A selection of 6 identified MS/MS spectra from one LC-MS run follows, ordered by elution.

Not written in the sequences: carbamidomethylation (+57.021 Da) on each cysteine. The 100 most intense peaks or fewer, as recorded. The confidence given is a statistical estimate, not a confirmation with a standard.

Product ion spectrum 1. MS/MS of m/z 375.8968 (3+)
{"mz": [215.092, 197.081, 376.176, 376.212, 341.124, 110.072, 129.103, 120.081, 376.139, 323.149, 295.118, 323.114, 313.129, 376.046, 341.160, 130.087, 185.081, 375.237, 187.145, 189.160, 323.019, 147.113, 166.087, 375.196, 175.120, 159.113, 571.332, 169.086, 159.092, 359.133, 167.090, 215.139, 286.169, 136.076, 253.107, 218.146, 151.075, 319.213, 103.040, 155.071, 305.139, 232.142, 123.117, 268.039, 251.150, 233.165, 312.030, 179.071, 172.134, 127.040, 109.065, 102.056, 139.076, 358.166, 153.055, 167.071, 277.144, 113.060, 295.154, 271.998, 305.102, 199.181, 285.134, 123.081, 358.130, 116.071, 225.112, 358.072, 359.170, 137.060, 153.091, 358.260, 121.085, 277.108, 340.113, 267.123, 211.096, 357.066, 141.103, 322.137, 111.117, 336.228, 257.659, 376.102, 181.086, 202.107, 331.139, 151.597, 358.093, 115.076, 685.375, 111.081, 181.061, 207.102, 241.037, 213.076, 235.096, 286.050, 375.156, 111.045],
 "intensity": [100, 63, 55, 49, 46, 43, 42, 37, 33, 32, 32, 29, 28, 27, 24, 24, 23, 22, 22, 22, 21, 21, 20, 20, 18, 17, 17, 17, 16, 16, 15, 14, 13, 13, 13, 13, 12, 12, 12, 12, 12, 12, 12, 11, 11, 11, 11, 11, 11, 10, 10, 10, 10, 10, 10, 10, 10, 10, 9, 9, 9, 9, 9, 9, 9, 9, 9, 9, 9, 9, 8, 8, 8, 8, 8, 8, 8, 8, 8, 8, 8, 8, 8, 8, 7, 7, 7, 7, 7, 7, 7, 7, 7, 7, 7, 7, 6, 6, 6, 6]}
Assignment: LTLLNPK[GG]GR - fairly high
Modifications: a diglycine remnant of ubiquitin on K7 | Cleavages seen: 5 of 8 | Taxon: Homo sapiens | Precursor neutral mass: 1124.669 Da
Fragment ions:
y1: 175.120
y2: 232.142
y4: 571.332
y4++: 286.169
y5: 685.375
b2: 215.139
a2: 187.145

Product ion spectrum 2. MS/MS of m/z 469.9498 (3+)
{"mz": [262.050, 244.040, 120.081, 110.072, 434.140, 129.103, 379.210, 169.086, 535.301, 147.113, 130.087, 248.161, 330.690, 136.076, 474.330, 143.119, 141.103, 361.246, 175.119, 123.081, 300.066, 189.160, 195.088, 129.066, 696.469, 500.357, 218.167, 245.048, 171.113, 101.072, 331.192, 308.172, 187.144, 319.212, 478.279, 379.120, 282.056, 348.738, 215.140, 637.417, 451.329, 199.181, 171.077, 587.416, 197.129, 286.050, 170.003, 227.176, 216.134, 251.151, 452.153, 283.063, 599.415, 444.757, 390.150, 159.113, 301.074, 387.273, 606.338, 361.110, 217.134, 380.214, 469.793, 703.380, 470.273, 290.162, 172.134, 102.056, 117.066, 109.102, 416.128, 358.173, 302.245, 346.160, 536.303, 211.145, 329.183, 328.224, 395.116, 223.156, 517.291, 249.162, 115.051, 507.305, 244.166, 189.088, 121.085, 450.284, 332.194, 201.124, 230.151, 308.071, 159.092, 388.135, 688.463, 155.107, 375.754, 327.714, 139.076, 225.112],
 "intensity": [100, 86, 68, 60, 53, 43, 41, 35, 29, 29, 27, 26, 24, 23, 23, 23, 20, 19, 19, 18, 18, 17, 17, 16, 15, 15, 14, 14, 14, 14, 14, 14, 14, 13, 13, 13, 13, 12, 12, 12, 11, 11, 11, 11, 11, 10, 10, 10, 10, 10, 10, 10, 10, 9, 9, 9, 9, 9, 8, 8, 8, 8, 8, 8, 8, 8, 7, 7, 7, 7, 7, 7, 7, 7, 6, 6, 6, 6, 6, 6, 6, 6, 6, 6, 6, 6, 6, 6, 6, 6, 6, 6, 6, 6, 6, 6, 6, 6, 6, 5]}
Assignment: HGLAVGANTILLTK - high
Modifications: none | Cleavages seen: 12 of 13 | Taxon: Homo sapiens | Precursor neutral mass: 1406.828 Da
Fragment ions:
y1: 147.113
y2: 248.161
y3: 361.246
y4: 474.330
y5: 587.416
y6: 688.463
b2: 195.088
b3: 308.172
b4: 379.210
b5: 478.279
b6: 535.301
b7: 606.338
y1-H2O: 129.103
y1-NH3: 130.087
y2-H2O: 230.151
b3-H2O: 290.162
b6-H2O: 517.291
a5: 450.284
a6: 507.305
int TIL: 328.224
int NTI: 329.183
H immonium: 110.072
y2 13C: 249.162
b4 13C: 380.214
b6 13C: 536.303

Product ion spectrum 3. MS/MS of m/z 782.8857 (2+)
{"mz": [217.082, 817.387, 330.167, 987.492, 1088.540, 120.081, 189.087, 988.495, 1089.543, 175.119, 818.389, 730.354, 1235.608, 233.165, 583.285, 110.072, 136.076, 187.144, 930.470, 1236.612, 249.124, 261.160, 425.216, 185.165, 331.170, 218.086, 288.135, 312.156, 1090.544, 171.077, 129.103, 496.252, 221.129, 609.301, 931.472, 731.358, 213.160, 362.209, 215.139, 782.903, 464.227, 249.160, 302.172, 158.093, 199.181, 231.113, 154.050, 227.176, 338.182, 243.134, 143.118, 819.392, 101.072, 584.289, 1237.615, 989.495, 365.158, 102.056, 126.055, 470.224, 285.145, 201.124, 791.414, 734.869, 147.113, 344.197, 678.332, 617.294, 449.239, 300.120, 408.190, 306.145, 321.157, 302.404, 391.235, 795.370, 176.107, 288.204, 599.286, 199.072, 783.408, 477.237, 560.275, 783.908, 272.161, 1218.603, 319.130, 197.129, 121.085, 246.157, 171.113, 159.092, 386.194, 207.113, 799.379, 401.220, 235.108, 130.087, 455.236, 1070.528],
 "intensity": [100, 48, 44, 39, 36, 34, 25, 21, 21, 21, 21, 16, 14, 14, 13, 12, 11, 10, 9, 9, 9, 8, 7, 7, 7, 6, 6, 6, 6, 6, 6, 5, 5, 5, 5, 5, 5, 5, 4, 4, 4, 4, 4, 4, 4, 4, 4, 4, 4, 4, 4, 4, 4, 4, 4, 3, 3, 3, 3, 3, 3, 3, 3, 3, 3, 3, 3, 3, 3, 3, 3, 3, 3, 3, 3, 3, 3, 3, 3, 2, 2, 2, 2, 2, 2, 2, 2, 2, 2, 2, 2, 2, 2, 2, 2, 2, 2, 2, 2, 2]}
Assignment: SELFTGISFSASYR - high
Modifications: none | Cleavages seen: 12 of 13 | Taxon: Homo sapiens | Precursor neutral mass: 1563.757 Da
Fragment ions:
y1: 175.119
y2: 338.182
y3: 425.216
y4: 496.252
y5: 583.285
y6: 730.354
y7: 817.387
y8: 930.470
y9: 987.492
y10: 1088.540
y11: 1235.608
b2: 217.082
b3: 330.167
b4: 477.237
y1-NH3: 158.093
y2-NH3: 321.157
y3-NH3: 408.190
y7-H2O: 799.379
y10-H2O: 1070.528
y11-H2O++: 609.301
b2-H2O: 199.072
b3-H2O: 312.156
b5-H2O: 560.275
b6-H2O: 617.294
a2: 189.087
a3: 302.172
a4: 449.239
int GI-CO: 143.118
int GI: 171.113
int IS: 201.124
int SF-CO: 207.113
int EL-CO: 215.139
int FT-CO: 221.129
int FT-H2O: 231.113
int LF-CO: 233.165
int SF: 235.108
int EL: 243.134
int FT: 249.124
int LF: 261.160
int TGI: 272.161
int FTG-H2O: 288.135
int FTG: 306.145
int LFT-H2O: 344.197
int LFT: 362.209
E immonium: 102.056
F immonium: 120.081
Y immonium: 136.076
F immonium 13C: 121.085
b2 13C: 218.086
b3 13C: 331.170
y5 13C: 584.289
y6 13C: 731.358
y7 13C: 818.389
y7 13C2: 819.392
y8 13C: 931.472
y9 13C: 988.495
y9 13C2: 989.495
y10 13C: 1089.543
y10 13C2: 1090.544
y11 13C: 1236.612
y11 13C2: 1237.615

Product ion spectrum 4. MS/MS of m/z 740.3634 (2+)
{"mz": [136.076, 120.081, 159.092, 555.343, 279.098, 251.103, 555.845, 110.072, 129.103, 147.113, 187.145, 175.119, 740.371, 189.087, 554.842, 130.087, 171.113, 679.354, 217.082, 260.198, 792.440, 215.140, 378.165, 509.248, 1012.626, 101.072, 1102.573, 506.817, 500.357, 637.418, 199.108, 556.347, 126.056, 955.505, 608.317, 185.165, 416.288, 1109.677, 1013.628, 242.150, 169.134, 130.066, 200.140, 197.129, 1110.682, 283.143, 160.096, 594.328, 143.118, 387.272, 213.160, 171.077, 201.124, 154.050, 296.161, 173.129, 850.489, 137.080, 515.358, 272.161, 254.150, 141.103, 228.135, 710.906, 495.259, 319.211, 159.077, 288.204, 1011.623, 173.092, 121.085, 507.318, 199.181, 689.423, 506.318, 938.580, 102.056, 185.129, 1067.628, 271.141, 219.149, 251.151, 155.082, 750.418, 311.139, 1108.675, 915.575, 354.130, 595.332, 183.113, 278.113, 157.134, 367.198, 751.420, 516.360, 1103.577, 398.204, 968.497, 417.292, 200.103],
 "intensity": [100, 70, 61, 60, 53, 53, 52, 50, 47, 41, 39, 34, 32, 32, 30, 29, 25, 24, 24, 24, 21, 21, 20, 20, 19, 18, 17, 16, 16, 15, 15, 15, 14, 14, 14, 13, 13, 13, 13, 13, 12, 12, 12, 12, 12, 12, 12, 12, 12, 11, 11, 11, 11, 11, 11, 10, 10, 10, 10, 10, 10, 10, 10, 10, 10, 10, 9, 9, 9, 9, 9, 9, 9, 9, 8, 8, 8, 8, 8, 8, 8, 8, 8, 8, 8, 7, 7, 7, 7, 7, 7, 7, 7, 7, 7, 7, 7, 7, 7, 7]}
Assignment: DYVFYLAVGNYR - fairly high
Modifications: none | Cleavages seen: 8 of 11 | Taxon: Homo sapiens | Precursor neutral mass: 1478.712 Da
Fragment ions:
y1: 175.119
y4: 509.248
y5: 608.317
y6: 679.354
y7: 792.440
y8: 955.505
y9: 1102.573
b2: 279.098
b3: 378.165
a2: 251.103
precursor++: 740.371
int AVG: 228.135
int VGN: 271.141
int FYLA: 495.259
F immonium: 120.081
Y immonium: 136.076
F immonium 13C: 121.085
Y immonium 13C: 137.080
y9 13C: 1103.577

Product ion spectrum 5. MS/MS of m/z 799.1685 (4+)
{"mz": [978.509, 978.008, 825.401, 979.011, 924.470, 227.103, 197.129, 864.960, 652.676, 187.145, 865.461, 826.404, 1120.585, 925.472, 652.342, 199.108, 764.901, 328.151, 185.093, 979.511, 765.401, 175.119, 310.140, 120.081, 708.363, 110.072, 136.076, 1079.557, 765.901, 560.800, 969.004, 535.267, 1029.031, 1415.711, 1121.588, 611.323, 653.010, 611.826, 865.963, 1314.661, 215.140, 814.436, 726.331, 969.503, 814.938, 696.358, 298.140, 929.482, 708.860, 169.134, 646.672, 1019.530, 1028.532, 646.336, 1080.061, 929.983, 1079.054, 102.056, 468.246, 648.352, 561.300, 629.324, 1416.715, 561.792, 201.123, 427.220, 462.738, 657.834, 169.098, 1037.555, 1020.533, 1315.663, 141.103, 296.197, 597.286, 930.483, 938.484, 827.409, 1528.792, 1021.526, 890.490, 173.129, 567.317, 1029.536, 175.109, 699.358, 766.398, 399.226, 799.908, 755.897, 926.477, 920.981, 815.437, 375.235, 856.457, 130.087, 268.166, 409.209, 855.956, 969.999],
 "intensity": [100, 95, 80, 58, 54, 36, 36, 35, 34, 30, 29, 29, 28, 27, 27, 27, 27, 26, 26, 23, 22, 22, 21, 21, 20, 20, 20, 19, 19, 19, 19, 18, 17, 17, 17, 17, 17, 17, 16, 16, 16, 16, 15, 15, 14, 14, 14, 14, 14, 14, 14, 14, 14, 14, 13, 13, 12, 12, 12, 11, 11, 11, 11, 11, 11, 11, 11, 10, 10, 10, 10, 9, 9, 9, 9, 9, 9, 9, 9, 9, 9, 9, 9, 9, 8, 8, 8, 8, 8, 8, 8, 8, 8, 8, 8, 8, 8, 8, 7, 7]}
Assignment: VPAEGLEEVLTTPETVLTGHTEK[GG]ICSLR - fairly high
Modifications: a diglycine remnant of ubiquitin on K23 | Cleavages seen: 23 of 27 | Taxon: Homo sapiens | Precursor neutral mass: 3192.645 Da
Fragment ions:
y1: 175.119
y3: 375.235
y4: 535.267
y5: 648.352
y6: 890.490
y7: 1019.530
y8: 1120.585
y8++: 560.800
y9++: 629.324
y10: 1314.661
y10++: 657.834
y11: 1415.711
y11++: 708.363
y12: 1528.792
y12++: 764.901
y13++: 814.436
y14++: 864.960
y15++: 929.482
y16++: 978.008
y16+++: 652.342
y17++: 1028.532
y18++: 1079.054
b2: 197.129
b3: 268.166
b6: 567.317
b7: 696.358
b8: 825.401
b9: 924.470
b10: 1037.555
y11-H2O++: 699.358
y12-H2O++: 755.897
y14-H2O++: 855.956
y16-H2O++: 969.004
a2: 169.134
int PA-CO: 141.103
int PA: 169.098
int TV-CO: 173.129
int LT-CO: 187.145
int TP: 199.108
int TV: 201.123
int LT: 215.140
int PE: 227.103
int PAE: 298.140
int TPE-H2O: 310.140
int TPE: 328.151
int PETV: 427.220
int PAEGL: 468.246
int PAEGLE: 597.286
E immonium: 102.056
H immonium: 110.072
y8++ 13C: 561.300
y16+++ 13C: 652.676
y16+++ 13C2: 653.010
y11++ 13C: 708.860
y12++ 13C: 765.401
y12++ 13C2: 765.901
y12++ 13C3: 766.398
y13++ 13C: 814.938
y13++ 13C2: 815.437
b8 13C: 826.404
b8 13C2: 827.409
y14-H2O++ 13C: 856.457
y14++ 13C: 865.461
y14++ 13C2: 865.963
b9 13C: 925.472
b9 13C2: 926.477
y15++ 13C: 929.983
y15++ 13C2: 930.483
y16-H2O++ 13C: 969.503
y16-H2O++ 13C2: 969.999
y16++ 13C: 978.509
y16++ 13C2: 979.011
y16++ 13C3: 979.511
y7 13C: 1020.533
y17++ 13C: 1029.031
y17++ 13C2: 1029.536
y18++ 13C: 1079.557
y18++ 13C2: 1080.061
y8 13C: 1121.588
y10 13C: 1315.663
y11 13C: 1416.715

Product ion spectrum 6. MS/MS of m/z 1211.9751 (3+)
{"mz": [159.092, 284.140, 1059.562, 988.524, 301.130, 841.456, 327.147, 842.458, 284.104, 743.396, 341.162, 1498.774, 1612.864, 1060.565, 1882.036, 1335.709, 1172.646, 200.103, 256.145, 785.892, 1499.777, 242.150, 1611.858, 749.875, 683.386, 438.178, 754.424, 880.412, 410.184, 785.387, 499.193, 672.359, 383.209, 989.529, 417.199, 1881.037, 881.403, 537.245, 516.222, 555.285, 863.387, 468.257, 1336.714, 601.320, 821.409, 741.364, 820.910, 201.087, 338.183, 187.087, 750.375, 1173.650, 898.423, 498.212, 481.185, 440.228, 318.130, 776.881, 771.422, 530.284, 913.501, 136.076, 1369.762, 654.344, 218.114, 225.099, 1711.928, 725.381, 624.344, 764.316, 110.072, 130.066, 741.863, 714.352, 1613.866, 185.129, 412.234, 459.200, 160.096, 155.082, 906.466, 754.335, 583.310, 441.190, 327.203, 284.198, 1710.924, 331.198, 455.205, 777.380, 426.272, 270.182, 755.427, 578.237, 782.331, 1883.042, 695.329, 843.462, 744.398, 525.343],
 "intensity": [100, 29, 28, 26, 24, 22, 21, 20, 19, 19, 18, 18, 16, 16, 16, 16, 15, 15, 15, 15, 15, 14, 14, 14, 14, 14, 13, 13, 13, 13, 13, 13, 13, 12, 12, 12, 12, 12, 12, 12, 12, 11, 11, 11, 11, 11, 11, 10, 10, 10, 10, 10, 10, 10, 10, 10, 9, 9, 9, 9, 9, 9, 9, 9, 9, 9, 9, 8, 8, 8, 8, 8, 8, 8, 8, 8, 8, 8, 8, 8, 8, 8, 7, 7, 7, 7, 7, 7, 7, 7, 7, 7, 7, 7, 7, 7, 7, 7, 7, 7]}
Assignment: GTWNGPWVSTEVLAAAIGLVIYYLAFSAKSHIQA - high
Modifications: none | Cleavages seen: 18 of 33 | Taxon: Homo sapiens | Precursor neutral mass: 3632.903 Da
Fragment ions:
y2: 218.114
y3: 331.198
y4: 468.257
y5: 555.285
y6: 683.386
y7: 754.424
y8: 841.456
y9: 988.524
y10: 1059.562
y10++: 530.284
y11: 1172.646
y12: 1335.709
y13: 1498.774
y14: 1611.858
y15: 1710.924
y17: 1881.037
b4: 459.200
b5: 516.222
b8: 898.423
y2-H2O: 200.103
y2-NH3: 201.087
b3-H2O: 327.147
b4-H2O: 441.190
b5-H2O: 498.212
b5-NH3: 499.193
b7-NH3: 782.331
b8-H2O: 880.412
b8-NH3: 881.403
int GP: 155.082
int LA: 185.129
int SH: 225.099
int IQ: 242.150
int PW-CO: 256.145
int GLV: 270.182
int PW: 284.140
int VLA: 284.198
int WN: 301.130
int STE: 318.130
int LAAA: 327.203
int SHI: 338.183
int GPW: 341.162
int PWV: 383.209
int VSTE: 417.199
int GPWV: 440.228
int WNGP: 455.205
H immonium: 110.072
Y immonium: 136.076
W immonium: 159.092
W immonium 13C: 160.096
y7 13C: 755.427
y8 13C: 842.458
y8 13C2: 843.462
y9 13C: 989.529
y10 13C: 1060.565
y11 13C: 1173.650
y12 13C: 1336.714
y13 13C: 1499.777
y14 13C: 1612.864
y14 13C2: 1613.866
y15 13C: 1711.928
y17 13C: 1882.036
y17 13C2: 1883.042

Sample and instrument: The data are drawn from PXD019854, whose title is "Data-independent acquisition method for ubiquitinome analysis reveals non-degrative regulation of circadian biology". Species sampled: Homo sapiens. Lysis in SDC buffer, reduction/alkylation, trypsin/LysC digestion; basic reversed-phase fractionation into 96 fractions concatenated into pools; K-ε-GG antibody diGly enrichment; nanoLC (50 cm C18) on Q Exactive HF-X, DDA Top12 HCD for library. Experimental condition: strain: U2OS; material: cells; treatment: MG132 (proteasome inhibitor); dose: 10 µM; time: 4 h; medium: DMEM with 10% fetal bovine serum; extract: diGly (K-ε-GG) antibody enrichment; fraction: pool P2. Digestion protease: trypsin. Tandem mass spectra were obtained by HCD.